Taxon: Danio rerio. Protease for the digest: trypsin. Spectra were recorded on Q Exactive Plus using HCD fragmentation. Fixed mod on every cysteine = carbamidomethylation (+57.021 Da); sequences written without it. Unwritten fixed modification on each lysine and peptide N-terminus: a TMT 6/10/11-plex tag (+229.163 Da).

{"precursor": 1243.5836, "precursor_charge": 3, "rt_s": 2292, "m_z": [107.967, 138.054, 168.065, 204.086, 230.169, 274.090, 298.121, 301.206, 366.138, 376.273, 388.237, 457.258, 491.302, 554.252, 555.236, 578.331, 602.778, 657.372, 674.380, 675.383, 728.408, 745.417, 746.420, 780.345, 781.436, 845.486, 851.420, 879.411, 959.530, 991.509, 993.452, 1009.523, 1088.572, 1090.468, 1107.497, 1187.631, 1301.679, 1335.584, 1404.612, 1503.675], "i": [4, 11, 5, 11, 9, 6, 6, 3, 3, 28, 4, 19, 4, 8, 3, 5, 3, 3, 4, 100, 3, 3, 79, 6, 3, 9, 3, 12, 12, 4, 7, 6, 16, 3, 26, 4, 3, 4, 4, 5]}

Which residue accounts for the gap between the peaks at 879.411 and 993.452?
gap=114.041; residue=asparagine (N); residue mass=114.043

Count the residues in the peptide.
A total of 31 residues.

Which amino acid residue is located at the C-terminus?
Lysine [K].

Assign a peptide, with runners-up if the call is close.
{"ASS[Phospho]PQVNNPMSVTSADTDTTNNVENVAPSDK": "98%"}

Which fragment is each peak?
- 230.169: intact tag
- 301.206: b1
- 376.273: y1
- 388.237: b2
- 457.258: b3-H3PO4
- 491.302: y2
- 555.236: b3
- 578.331: y3
- 657.372: y4-H2O
- 675.383: y4
- 728.408: y5-H2O
- 746.420: y5
- 780.345: b5
- 781.436: b6-H3PO4
- 845.486: y6
- 851.420: a6
- 879.411: b6
- 959.530: y7
- 993.452: b7
- 1009.523: b8-H3PO4
- 1088.572: y8
- 1090.468: b8-NH3
- 1107.497: b8
- 1187.631: y9
- 1301.679: y10
- 1335.584: b10
- 1404.612: b11-H2O
- 1503.675: b12-H2O

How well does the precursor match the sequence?
Taking 1243.5836 as the calculated m/z, the error equals 0.0 ppm.